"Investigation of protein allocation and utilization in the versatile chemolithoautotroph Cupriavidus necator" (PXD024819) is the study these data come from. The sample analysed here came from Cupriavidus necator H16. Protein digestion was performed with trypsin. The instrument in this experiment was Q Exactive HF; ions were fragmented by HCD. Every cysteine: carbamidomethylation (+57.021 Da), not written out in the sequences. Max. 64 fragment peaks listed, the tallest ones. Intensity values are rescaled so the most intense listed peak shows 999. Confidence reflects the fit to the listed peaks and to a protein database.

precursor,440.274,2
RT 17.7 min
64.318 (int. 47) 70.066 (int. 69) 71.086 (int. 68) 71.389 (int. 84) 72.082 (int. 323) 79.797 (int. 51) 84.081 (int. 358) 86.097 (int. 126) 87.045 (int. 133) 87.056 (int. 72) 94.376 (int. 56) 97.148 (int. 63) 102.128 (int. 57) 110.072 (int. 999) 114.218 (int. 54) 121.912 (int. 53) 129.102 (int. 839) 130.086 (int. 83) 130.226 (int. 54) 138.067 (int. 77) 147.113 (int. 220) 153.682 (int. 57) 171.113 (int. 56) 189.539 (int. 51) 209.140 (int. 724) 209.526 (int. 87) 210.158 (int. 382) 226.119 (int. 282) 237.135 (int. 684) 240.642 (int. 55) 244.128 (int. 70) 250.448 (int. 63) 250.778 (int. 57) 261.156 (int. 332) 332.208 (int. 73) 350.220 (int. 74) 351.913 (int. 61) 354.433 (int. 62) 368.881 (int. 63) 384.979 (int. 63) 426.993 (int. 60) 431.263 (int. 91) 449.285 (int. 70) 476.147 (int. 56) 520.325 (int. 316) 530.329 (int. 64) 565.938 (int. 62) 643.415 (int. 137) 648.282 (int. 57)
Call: HVIVAVNK
Probability: 0.99
Mods: none; Backbone bonds with an ion: 6 of 7; Source protein: sulfate adenylyltransferase (cysN1, Q0K7F0); Location: 152-159; Organism: Cupriavidus necator
Annotation:
64.318 (int. 47)[?] 70.066 (int. 69)[?] 71.086 (int. 68)[?] 71.389 (int. 84)[?] 72.082 (int. 323)[V immonium] 79.797 (int. 51)[?] 84.081 (int. 358)[K-NH3 immonium] 86.097 (int. 126)[L/I immonium] 87.045 (int. 133)[?] 87.056 (int. 72)[N immonium] 94.376 (int. 56)[?] 97.148 (int. 63)[?] 102.128 (int. 57)[?] 110.072 (int. 999)[H immonium] 114.218 (int. 54)[?] 121.912 (int. 53)[?] 129.102 (int. 839)[y1-H2O] 130.086 (int. 83)[y1-NH3] 130.226 (int. 54)[?] 138.067 (int. 77)[?] 147.113 (int. 220)[y1] 153.682 (int. 57)[?] 171.113 (int. 56)[internal VA] 189.539 (int. 51)[?] 209.140 (int. 724)[a2] 209.526 (int. 87)[?] 210.158 (int. 382)[?] 226.119 (int. 282)[?] 237.135 (int. 684)[b2] 240.642 (int. 55)[?] 244.128 (int. 70)[y2-NH3] 250.448 (int. 63)[?] 250.778 (int. 57)[?] 261.156 (int. 332)[y2] 332.208 (int. 73)[b3-H2O] 350.220 (int. 74)[b3] 351.913 (int. 61)[?] 354.433 (int. 62)[?] 368.881 (int. 63)[?] 384.979 (int. 63)[?] 426.993 (int. 60)[?] 431.263 (int. 91)[y4] 449.285 (int. 70)[b4] 476.147 (int. 56)[?] 520.325 (int. 316)[b5] 530.329 (int. 64)[y5] 565.938 (int. 62)[?] 643.415 (int. 137)[y6] 648.282 (int. 57)[?]